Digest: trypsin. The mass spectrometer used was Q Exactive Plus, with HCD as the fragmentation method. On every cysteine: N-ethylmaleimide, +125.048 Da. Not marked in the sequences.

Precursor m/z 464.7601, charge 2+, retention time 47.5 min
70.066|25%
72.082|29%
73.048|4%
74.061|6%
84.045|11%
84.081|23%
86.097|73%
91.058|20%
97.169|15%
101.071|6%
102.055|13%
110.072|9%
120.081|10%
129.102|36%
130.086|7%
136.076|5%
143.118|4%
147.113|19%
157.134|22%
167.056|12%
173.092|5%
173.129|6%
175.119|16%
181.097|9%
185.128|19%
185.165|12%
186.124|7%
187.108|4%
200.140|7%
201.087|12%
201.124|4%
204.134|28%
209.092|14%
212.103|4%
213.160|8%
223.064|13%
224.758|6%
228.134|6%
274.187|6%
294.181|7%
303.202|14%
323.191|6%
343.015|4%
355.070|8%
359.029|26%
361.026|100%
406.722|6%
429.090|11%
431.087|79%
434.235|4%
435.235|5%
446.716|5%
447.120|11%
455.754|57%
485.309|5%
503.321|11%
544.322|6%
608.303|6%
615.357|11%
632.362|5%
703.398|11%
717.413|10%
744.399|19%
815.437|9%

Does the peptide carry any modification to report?
No.

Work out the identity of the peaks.
mz,ion
147.113,y1+
204.134,y2+
303.202,y3+
503.321,y5+
632.362,y6+
703.398,y7+
129.102,y1-H2O+
130.086,y1-NH3+
186.124,y2-H2O+
187.108,y2-NH3+
485.309,y5-H2O+
209.092,b2-NH3+
608.303,b6-H2O+
101.071,a1+
455.754,parent-H2O++
70.066,imm. P
72.082,imm. V
84.045,imm. E-H2O
84.081,imm. K-NH3
86.097,imm. L/I
102.055,imm. E

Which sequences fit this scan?
QPAESIVGK, secure

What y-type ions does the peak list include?
y1, y2, y3, y5, y6 and y7.

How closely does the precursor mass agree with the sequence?
The error is +3.3 ppm relative to the theoretical m/z of 464.7585.